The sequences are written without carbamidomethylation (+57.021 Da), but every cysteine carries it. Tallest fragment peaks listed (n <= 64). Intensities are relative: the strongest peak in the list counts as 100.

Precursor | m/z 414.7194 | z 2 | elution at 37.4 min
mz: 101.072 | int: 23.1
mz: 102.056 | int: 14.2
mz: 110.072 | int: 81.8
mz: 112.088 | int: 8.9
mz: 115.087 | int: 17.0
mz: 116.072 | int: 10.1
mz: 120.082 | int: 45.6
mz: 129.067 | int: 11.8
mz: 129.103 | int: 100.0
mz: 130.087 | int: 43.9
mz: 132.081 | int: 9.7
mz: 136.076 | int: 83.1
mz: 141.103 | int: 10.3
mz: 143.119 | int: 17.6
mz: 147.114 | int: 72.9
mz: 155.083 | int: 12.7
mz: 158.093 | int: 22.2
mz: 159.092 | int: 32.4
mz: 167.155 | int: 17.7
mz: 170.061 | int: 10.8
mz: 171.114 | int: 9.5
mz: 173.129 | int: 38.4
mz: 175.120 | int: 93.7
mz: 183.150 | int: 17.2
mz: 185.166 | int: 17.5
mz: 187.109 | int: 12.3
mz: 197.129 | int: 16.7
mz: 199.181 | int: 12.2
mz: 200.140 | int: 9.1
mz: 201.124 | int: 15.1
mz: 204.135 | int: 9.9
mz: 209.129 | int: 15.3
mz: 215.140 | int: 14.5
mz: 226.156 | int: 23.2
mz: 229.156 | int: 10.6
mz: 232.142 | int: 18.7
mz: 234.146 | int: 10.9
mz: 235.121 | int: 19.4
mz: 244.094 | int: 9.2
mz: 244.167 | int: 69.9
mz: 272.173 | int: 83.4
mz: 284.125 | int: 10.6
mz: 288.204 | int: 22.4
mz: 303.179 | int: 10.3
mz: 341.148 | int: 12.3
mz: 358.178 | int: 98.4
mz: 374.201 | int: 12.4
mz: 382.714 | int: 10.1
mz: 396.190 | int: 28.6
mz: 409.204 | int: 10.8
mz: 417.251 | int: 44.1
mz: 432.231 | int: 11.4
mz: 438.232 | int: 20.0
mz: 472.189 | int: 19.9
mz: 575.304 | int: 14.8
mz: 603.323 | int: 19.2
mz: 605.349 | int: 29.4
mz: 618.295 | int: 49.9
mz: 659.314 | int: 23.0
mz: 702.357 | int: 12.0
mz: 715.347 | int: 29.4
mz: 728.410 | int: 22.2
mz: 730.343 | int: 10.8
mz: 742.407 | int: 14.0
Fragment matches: 102.056 = imm(E) | 129.103 = y(1)-H2O | 130.087 = y(1)-NH3 | 147.114 = y(1) | 183.150 = a(2) | 226.156 = y(2)-H2O | 244.094 = GEG internal | 244.167 = y(2) | 284.125 = PGE internal | 341.148 = PGEG internal | 358.178 = y(7)++ | 432.231 = y(4) | 472.189 = PGEGM internal | 618.295 = y(6) | 715.347 = y(7)
ID: LPGEGMPK 0.99
PTMs: none | Formula: C36H61N9O11S | Precursor error: +3.8 ppm | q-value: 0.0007 | Species: Candida albicans | Observed mass: 827.424 Da

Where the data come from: Source species: Candida albicans. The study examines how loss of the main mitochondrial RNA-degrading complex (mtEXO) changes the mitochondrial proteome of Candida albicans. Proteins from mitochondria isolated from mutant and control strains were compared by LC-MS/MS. The sample: material: isolated mitochondria; extract: FASP trypsin digest. Enzyme used for proteolysis: trypsin. Spectra were recorded on LTQ Orbitrap Elite using HCD fragmentation.